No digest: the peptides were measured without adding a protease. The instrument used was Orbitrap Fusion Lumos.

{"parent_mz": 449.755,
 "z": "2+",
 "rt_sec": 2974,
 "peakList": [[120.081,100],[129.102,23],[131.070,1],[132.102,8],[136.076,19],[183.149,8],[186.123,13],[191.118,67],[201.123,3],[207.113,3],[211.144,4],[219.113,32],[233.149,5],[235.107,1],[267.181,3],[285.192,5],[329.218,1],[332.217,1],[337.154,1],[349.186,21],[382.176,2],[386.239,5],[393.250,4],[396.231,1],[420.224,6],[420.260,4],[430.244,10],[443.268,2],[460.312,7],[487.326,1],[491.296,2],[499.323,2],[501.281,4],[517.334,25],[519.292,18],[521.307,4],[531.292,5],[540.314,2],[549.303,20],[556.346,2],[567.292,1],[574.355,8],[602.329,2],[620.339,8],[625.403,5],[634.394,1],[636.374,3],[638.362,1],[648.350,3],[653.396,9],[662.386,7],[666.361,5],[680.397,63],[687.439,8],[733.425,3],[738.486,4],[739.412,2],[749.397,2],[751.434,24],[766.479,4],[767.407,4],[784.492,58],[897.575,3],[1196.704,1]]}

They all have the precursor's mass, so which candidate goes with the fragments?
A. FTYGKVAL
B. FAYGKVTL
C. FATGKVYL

B. b and y ions with a match: 4 for A, 12 for B and 5 for C.

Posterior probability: 99%
Peaks accounted for: 120.081 F immonium; 132.102 y1; 136.076 Y immonium; 186.123 internal-GK; 191.118 a2; 201.123 internal-VT; 207.113 internal-AY-CO; 219.113 b2; 233.149 y2; 235.107 internal-AY; 285.192 internal-GKV; 329.218 internal-KVT; 332.217 y3; 349.186 internal-YGK; 382.176 b3; 386.239 internal-GKVT; 420.224 internal-AYGK; 460.312 y4; 499.323 y5-H2O; 517.334 y5; 567.292 b5; 638.362 a6; 648.350 b6-H2O; 662.386 y6-H2O; 666.361 b6; 680.397 y6; 733.425 y7-H2O; 739.412 a7; 749.397 b7-H2O; 751.434 y7; 767.407 b7